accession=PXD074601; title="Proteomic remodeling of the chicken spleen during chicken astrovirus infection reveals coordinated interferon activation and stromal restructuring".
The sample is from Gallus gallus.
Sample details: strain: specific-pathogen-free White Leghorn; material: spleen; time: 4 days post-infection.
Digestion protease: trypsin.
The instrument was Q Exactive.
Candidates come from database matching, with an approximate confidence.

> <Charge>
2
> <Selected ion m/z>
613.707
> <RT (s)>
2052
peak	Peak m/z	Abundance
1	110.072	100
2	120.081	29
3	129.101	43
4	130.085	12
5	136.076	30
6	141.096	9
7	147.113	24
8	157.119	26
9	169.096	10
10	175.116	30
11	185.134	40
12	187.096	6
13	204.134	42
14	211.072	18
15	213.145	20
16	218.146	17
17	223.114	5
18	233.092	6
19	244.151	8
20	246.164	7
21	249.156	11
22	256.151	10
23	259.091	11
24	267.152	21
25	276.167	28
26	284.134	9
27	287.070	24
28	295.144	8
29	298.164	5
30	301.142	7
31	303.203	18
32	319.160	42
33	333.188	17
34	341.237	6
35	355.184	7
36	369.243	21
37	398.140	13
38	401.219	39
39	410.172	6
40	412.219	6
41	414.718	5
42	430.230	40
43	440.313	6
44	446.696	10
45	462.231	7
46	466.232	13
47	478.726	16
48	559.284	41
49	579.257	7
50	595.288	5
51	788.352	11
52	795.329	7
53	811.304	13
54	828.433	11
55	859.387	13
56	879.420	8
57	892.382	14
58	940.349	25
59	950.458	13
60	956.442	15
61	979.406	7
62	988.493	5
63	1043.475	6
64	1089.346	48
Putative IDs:
#1 HC(mmts)EC(mmts)AEEGTR (99%)
Backbone bonds with an ion: 6 of 9
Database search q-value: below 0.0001
Organism: Gallus gallus
Observed mass: 1225.399 Da
Order taken from the database: C4-E6, T9-R10
Labelled peaks: immonium H 110.07; y2 276.17; y3 333.19; y4 462.23; y7 811.30; y8 940.35; y9 1089.35